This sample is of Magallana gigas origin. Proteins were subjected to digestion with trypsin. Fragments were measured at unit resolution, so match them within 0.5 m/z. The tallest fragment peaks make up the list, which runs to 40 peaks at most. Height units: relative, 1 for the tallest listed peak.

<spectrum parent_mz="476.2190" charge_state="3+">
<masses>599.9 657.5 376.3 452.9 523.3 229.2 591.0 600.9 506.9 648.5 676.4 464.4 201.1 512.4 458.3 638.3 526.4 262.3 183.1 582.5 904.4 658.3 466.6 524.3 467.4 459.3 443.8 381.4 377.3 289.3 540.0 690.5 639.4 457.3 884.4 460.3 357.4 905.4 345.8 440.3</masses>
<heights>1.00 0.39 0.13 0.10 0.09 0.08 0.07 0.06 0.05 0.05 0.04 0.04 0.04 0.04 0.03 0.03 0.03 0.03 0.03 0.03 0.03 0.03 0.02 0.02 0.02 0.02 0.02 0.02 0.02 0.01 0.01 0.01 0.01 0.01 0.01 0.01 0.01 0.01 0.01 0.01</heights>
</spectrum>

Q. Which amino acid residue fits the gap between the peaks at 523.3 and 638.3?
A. Gap 115.0: aspartate (D), residue mass 115.0.

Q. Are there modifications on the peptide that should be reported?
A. The answer is no.

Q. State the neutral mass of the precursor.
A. First m/z − 1.00728, then × 3: 1425.635 Da.

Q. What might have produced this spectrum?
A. LDWKDMDFSNR
Match confidence: 0.99

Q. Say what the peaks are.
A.
201.1  a2
229.2  b2
262.3  y4^2
376.3  y3
377.3  y3 isotope
452.9  b7^2
506.9  y8^2
523.3  y4
524.3  y4 isotope
591.0  y9-H2O^2
599.9  y9^2
638.3  y5
639.4  y5 isotope
648.5  y10-H2O^2
657.5  y10^2
884.4  y7
904.4  b7
905.4  b7 isotope

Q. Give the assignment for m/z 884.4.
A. Assignment for m/z 884.4: y7, i.e. the last 7 residues (DMDFSNR), charge 1+.

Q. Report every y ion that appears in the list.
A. y3, y4, y5, y7, y8, y9 and y10.

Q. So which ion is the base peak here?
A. m/z 599.9 is y9^2: the last 9 residues (WKDMDFSNR), charge 2+.